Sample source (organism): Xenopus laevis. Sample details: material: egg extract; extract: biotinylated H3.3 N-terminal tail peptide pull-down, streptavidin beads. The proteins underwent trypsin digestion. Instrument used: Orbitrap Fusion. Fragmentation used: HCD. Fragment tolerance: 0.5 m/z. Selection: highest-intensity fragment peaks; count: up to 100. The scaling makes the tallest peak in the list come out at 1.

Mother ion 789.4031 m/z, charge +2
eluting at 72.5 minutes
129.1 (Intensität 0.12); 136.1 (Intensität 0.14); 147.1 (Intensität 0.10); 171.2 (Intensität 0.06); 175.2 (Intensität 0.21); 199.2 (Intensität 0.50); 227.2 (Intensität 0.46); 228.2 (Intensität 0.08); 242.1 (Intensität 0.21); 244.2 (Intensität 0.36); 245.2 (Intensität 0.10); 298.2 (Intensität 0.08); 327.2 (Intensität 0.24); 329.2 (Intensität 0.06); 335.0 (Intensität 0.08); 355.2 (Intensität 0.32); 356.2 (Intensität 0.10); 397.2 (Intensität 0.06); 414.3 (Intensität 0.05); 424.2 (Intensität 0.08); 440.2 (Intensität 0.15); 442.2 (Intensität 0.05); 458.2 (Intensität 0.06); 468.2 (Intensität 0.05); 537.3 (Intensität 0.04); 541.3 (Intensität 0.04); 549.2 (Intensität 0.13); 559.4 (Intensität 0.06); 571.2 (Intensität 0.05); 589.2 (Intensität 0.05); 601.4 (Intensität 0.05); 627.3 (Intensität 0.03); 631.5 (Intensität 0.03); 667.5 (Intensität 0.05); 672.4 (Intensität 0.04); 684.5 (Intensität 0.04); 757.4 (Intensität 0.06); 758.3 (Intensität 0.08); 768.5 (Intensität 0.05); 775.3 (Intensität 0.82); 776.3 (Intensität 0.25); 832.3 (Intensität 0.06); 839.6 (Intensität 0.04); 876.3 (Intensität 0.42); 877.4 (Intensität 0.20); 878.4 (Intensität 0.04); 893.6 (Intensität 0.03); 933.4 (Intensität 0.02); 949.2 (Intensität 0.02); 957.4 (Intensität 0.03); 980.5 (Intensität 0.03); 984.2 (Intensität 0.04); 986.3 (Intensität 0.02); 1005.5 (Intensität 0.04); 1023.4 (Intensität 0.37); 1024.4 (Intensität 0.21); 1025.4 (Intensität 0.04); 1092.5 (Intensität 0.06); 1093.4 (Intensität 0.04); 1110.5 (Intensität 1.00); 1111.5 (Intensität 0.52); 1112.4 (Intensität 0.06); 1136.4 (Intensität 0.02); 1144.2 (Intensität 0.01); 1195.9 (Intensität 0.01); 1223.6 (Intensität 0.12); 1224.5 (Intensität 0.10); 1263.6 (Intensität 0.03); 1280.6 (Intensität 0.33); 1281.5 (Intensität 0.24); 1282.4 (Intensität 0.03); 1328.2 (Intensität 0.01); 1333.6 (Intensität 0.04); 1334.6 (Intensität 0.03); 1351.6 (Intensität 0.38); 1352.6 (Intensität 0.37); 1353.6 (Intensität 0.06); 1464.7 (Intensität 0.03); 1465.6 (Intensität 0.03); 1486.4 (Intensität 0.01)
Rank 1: ILAGLSFTPEMQDR
Match probability: 0.99
Explained intensity: 75%; Bonds covered: 10 of 13; Precursor neutral mass: 1576.792 Da; Order not shown by the fragments: P9-E10, M11-D13
Identified fragments:
y1 +R	175.2
y4 +MQD	549.2
y6 +PE	775.3
y7 +T	876.3
y8 +F	1023.4
y9 +S	1110.5
y10 +L	1223.6
y11 +G	1280.6
y12 +A	1351.6
y13 +L	1464.7
b2 +IL	227.2
b3 +A	298.2
b4 +G	355.2
b5 +L	468.2
y6-18	757.4
y6-17	758.3
y8-18	1005.5
y9-18	1092.5
y11-17	1263.6
y12-18	1333.6
b6-18	537.3
b7-18	684.5
a2	199.2
a4	327.2
a5	440.2
b4 iso1	356.2
y6 iso1	776.3
y7 iso1	877.4
y8 iso1	1024.4
y9 iso1	1111.5
y10 iso1	1224.5
y11 iso1	1281.5
y12 iso1	1352.6
y13 iso1	1465.6